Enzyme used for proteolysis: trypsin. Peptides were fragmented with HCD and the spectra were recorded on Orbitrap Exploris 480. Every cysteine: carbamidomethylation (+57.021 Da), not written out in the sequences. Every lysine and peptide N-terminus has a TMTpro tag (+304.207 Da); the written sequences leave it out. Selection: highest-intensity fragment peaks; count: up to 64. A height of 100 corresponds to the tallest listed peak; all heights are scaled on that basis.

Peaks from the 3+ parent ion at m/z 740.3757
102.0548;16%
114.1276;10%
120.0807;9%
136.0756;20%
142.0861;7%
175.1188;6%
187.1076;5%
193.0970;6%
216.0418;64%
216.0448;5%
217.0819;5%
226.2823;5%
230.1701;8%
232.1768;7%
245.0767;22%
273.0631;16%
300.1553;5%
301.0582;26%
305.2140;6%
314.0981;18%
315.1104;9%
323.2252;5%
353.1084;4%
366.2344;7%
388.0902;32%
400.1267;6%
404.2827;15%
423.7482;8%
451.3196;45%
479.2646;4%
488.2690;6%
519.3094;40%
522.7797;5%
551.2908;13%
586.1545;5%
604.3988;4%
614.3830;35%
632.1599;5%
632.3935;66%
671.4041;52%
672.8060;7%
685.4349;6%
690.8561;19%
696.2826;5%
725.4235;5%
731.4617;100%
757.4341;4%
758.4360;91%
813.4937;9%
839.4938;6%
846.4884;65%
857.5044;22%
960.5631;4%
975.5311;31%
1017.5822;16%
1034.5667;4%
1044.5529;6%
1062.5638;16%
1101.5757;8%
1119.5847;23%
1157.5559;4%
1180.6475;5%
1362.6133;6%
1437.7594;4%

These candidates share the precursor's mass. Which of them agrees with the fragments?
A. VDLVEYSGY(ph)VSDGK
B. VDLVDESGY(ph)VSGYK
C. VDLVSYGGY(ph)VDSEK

Select B (VDLVDESGY(ph)VSGYK).

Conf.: 98%
Matched peaks: b4 (731.4617), y4 (758.4360), b3 (632.3935), b5 (846.4884), Y(ph) immonium (216.0418), y3 (671.4041), y1 (451.3196), b2 (519.3094), y2 (614.3830), internal SGY(ph) (388.0902), b6 (975.5311), internal GY(ph) (301.0582), b8 (1119.5847), internal DE (245.0767), y5 (857.5044), Y immonium (136.0756), E immonium (102.0548), internal GY(ph)-CO (273.0631), b7 (1062.5638), b1 (404.2827), b8-H2O (1101.5757), whole tag (305.2140), b7-H2O (1044.5529), b9 (1362.6133), y5-H2O (839.4938), internal GY(ph)V (400.1267), internal VS (187.1076), internal ES (217.0819), a7 (1034.5667), y7 (1157.5559), a3 (604.3988)